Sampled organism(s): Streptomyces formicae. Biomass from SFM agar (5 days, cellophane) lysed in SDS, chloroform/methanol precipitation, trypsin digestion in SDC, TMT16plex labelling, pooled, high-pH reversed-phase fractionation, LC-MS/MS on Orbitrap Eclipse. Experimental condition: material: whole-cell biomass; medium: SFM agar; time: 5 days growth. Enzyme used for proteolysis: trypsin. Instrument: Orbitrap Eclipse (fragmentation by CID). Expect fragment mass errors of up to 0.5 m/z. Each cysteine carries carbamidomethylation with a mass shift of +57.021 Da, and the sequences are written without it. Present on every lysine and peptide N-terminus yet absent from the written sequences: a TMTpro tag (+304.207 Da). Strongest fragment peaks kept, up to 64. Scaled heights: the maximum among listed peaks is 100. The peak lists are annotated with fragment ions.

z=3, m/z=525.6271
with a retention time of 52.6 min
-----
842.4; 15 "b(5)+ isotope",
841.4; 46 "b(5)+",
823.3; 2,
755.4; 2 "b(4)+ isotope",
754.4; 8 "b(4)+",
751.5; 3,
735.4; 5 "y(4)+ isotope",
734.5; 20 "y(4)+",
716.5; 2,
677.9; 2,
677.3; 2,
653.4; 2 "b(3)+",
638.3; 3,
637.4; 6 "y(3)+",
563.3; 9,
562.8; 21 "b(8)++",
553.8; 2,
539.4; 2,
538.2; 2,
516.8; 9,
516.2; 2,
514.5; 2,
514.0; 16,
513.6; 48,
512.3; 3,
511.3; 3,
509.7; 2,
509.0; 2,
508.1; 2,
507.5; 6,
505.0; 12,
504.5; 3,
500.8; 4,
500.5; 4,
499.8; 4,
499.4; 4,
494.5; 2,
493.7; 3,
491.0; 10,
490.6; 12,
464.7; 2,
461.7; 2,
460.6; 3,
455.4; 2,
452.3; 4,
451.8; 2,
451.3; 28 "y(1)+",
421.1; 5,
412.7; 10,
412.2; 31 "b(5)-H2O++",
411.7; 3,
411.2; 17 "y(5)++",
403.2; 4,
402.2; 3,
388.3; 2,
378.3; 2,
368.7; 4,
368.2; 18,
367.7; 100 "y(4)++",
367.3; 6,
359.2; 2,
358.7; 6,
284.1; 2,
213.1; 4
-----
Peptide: NFSTSPDAK
Estimated confidence: 0.99
Close rivals: n/a
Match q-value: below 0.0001
Protein match: Peptidase S8/S53 domain-containing protein (KY5_5080, A0A291QEW0)
Organism: Streptomyces formicae
Measured neutral mass: 1573.859 Da
Residues whose order the peaks leave open: N1-S3, D7-A8